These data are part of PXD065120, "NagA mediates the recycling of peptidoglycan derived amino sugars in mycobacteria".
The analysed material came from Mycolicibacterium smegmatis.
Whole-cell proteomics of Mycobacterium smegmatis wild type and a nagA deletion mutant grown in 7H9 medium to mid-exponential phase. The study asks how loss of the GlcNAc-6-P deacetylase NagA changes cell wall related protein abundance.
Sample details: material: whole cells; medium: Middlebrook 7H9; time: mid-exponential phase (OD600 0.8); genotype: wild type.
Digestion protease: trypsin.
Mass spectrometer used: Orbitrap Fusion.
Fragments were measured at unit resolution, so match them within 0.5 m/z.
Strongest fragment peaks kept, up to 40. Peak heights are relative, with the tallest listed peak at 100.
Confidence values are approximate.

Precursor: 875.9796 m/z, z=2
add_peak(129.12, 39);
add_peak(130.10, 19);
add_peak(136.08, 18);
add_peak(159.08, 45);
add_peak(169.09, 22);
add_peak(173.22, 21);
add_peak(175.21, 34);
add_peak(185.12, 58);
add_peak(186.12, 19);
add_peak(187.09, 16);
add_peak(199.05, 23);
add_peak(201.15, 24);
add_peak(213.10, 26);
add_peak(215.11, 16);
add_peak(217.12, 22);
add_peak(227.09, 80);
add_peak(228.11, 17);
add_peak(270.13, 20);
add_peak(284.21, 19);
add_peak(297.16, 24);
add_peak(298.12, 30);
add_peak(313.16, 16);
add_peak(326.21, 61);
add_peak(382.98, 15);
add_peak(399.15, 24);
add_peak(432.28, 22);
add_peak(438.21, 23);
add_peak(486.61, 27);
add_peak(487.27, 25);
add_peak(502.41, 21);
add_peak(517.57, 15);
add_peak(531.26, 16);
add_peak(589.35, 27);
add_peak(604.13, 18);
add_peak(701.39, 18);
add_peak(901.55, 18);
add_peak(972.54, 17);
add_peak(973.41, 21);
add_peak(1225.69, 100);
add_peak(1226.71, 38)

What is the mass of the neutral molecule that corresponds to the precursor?
Taking the proton mass 1.00728 off the m/z and then multiplying by 2 gives 1749.945 Da.

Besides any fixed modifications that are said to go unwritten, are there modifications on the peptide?
Yes. Reportable: carbamidomethylation on C15.

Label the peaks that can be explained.
| m/z | ion |
|---|---|
| 175.21 | y1+ |
| 432.28 | y3+ |
| 531.26 | y4+ |
| 701.39 | y6+ |
| 901.55 | y8+ |
| 1225.69 | y11+ |
| 201.15 | b2+ |
| 298.12 | b3+ |
| 173.22 | a2+ |
| 270.13 | a3+ |
| 399.15 | a4+ |
| 1226.71 | y11+ isotope |

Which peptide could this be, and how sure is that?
{"SIPEVPVQTVVAVPC(cam)R": "99%"}